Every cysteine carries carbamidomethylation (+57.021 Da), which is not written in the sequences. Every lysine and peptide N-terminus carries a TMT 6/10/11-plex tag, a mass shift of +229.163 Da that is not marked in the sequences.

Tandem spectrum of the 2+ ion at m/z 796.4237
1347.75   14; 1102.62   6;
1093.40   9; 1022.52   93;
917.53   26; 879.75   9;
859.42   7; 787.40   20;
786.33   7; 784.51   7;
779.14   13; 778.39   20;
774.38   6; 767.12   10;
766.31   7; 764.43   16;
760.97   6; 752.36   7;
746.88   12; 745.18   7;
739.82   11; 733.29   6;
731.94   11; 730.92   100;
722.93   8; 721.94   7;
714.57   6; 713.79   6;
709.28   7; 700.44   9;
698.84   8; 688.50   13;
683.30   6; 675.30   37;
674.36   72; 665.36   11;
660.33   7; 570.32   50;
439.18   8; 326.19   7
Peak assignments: y5+ (570.32), y6+ (733.29), precursor-H2O++ (787.40), b6+ (859.42), y8+ (917.53), b7+ (1022.52), b8-NH3+ (1102.62), b10+ (1347.75)
Candidates: {"QTSEPSYPDILL": 0.80}

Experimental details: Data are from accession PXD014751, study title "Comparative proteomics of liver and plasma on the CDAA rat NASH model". The sample is from Rattus norvegicus. Sample details: strain: Han Wistar (RjHan:WI); time: 12 weeks on diet; diet: CDAA and CSAA animals mixed in one TMT plex. Cleaved with trypsin. Data were collected with CID fragmentation on Orbitrap Fusion Lumos. Fragment tolerance: 0.5 m/z.